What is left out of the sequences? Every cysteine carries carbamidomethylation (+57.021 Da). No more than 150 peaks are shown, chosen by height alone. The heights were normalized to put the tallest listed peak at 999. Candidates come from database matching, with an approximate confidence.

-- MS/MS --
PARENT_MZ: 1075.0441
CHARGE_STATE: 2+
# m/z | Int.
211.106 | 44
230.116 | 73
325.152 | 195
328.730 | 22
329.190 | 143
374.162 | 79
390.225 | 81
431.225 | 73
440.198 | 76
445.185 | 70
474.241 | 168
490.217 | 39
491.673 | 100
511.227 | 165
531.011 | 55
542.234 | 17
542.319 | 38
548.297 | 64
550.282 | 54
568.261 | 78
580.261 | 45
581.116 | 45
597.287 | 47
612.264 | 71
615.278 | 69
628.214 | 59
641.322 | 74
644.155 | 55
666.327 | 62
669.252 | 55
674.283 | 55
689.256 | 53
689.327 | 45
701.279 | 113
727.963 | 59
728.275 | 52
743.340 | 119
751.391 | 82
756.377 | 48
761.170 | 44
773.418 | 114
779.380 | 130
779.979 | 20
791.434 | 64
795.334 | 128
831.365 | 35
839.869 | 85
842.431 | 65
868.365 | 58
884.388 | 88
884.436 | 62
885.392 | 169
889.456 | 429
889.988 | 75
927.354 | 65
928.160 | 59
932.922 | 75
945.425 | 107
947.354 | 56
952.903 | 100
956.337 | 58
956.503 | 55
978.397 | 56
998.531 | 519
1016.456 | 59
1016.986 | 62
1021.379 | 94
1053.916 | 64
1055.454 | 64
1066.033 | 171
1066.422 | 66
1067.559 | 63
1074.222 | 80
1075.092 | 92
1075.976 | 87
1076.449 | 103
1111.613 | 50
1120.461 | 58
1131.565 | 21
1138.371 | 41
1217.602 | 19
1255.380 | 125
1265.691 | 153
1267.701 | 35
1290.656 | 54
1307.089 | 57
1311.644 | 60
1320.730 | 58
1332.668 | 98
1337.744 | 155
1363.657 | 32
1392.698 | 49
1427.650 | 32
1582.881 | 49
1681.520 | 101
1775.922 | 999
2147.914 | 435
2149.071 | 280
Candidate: QSGTPPGMGAPGIPGASIVGGAGGR - fairly high
Chemical formula: C90H149N29O30S
Theoretical neutral mass: 2148.0746 Da
Precursor error: -0.4 ppm
Matched intensity: 32%
Bonds covered: 7 of 24
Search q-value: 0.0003
Protein match: RAB11-binding protein RELCH (Relch, Q148V7)
Taxon: Mus musculus
Residues the ladder does not order: Q1-T4, G7-A10, P11-G12, P14-A16, S17-V19, G20-R25
Peaks accounted for:
mz,ion
474.241,y6
773.418,y9
998.531,y12
1111.613,y13
1265.691,y15
1775.922,y21
374.162,b4
568.261,b6
884.388,b10
884.436,y11-NH3
795.334,b9-H2O
1066.033,prec-H2O²⁺
2149.071,prec
511.227,internal PPGMGA

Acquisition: Biological source: Mus musculus. The study asks how loss of the transmembrane protein TMEM232 causes immotile, malformed sperm and male infertility in mice. Sperm from caudal epididymides of three Tmem232 knockout and three wild-type adult mice were compared by TMT-labelled quantitative proteomics. Sample details: material: sperm from caudal epididymis; time: 8 weeks old; multiplexed genotypes: Tmem232 knockout and wild type. The digest was prepared with trypsin. The peptides were measured on timsTOF Pro. Peaks come from MaxQuant's processed lists, in which most multiply charged fragments are given as 1+.